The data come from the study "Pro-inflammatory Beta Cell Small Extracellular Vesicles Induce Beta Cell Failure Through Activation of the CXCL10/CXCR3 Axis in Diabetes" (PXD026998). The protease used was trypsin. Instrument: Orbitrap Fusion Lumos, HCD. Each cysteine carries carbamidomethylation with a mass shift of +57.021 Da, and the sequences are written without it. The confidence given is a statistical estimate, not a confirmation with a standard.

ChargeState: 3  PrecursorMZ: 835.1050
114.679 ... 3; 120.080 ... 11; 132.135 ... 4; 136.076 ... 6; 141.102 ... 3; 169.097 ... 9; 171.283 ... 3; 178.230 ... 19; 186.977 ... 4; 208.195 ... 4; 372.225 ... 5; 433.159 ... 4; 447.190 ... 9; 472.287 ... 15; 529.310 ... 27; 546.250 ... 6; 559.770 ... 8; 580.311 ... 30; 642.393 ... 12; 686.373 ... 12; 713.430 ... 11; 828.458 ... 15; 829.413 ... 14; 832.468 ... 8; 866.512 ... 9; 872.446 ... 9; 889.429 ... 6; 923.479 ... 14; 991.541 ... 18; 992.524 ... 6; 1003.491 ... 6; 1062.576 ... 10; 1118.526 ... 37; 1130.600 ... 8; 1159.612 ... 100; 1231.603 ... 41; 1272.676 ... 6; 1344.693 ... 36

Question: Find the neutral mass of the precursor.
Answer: The expression (m/z − 1.00728) × 3 evaluates to 2502.293 Da.

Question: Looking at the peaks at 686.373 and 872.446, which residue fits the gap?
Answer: Here the gap is 186.073, a match for tryptophan (W) with its residue mass of 186.079.

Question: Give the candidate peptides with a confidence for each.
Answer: KTDDIIWMDILPAYDALGPISR
Conf.: 0.99
Alternatives: none found

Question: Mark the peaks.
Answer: 472.29 y4; 529.31 y5 +G; 642.39 y6 +L; 713.43 y7 +A; 828.46 y8 +D; 1159.61 y11 +PAY; 580.31 y11^2; 686.37 b6; 872.45 b7 +W; 1003.49 b8 +M; 1118.53 b9 +D; 559.77 b9^2; 1231.60 b10 +I; 1344.69 b11 +L; 141.10 int. PA-CO; 169.10 int. PA; 447.19 int. PAYD; 136.08 imm. Y

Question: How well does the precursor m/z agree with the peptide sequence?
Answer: Since the calculated m/z is 835.1016, the error works out to +4.1 ppm.

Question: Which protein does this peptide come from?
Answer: 2'-5'-oligoadenylate synthase-like protein 2 (Oasl2, Q9Z2F2), residues 146 to 167.